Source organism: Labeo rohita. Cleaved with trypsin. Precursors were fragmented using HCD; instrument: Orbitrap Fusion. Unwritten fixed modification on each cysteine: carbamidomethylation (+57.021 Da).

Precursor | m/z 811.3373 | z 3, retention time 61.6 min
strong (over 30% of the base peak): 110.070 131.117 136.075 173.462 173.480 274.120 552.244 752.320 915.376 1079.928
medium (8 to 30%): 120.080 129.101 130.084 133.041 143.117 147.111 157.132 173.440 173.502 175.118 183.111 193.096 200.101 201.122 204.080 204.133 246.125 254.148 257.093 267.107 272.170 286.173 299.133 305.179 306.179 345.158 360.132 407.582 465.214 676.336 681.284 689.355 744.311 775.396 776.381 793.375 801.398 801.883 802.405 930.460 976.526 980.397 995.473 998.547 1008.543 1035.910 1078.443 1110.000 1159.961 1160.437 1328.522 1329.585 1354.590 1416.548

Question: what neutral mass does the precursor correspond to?
2430.990 Da, found by subtracting 1.00728 from the m/z and multiplying the difference by 3.

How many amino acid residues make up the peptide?
It has 20 residues.

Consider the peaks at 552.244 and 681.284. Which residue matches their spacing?
The gap amounts to 129.040; the matching residue is glutamate (E) at residue mass 129.043.

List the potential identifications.
1. LCAQMFEHSSYYYAESCTGK (prob. 99%)

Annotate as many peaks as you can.
110.070 [immonium H]; 120.080 [immonium F]; 129.101 [y1-H2O+]; 130.084 [y1-NH3+]; 133.041 [immonium C(cam)]; 136.075 [immonium Y]; 147.111 [y1+]; 200.101 [int(AQ)]; 204.133 [y2+]; 246.125 [a2+]; 267.107 [int(EH)]; 274.120 [b2+]; 305.179 [y3+]; 345.158 [b3+]; 360.132 [int(CAQ)]; 465.214 [y4+]; 552.244 [y5+]; 681.284 [y6+]; 752.320 [y7+]; 915.376 [y8+]; 980.397 [y16++]; 1035.910 [y17-NH3++]; 1078.443 [y9+]; 1079.928 [y18++]; 1159.961 [y19++]; 1328.522 [y11+]